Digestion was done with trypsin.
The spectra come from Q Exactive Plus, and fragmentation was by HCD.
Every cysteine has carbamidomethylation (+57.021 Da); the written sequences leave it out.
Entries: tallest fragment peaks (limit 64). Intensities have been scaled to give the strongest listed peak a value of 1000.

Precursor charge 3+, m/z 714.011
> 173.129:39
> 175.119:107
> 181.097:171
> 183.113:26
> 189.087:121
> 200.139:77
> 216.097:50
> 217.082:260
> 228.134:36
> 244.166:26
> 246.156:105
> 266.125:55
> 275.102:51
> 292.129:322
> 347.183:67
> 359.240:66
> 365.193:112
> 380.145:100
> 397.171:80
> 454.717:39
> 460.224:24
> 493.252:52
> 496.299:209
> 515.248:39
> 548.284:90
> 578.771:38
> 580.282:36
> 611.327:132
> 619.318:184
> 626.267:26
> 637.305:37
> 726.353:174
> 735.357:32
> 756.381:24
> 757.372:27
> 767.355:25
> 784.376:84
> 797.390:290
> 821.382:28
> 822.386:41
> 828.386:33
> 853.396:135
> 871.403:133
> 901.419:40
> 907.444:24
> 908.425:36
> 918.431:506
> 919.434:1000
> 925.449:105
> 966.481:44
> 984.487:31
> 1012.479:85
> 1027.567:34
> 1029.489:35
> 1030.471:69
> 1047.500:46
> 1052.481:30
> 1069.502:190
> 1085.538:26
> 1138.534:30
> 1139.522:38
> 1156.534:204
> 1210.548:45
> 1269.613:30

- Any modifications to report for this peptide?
  Modifications to report: none.

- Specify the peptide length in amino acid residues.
  Number of residues: 20.

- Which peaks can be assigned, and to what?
  175.119: y1+ | 246.156: y2+ | 359.240: y3+ | 496.299: y4+ | 611.327: y5+ | 726.353: y6+ | 797.390: y7+ | 925.449: y8+ | 1012.479: y9+ | 1069.502: y10+ | 1156.534: y11+ | 578.771: y11++ | 1269.613: y12+ | 228.134: b2+ | 365.193: b3+ | 493.252: b4+ | 580.282: b5+ | 637.305: b6+ | 784.376: b7+ | 871.403: b8+ | 984.487: b9+ | 907.444: y8-H2O+ | 908.425: y8-NH3+ | 454.717: y8-NH3++ | 1052.481: y10-NH3+ | 1138.534: y11-H2O+ | 347.183: b3-H2O+ | 853.396: b8-H2O+ | 966.481: b9-H2O+ | 200.139: a2+ | 756.381: a7+ | 216.097: int. QS | 266.125: int. HQ | 292.129: int. SGF

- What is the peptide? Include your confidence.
  NLHQSGFSLSGSQADDHIAR
Posterior probability: 99%
Lower-ranked matches: none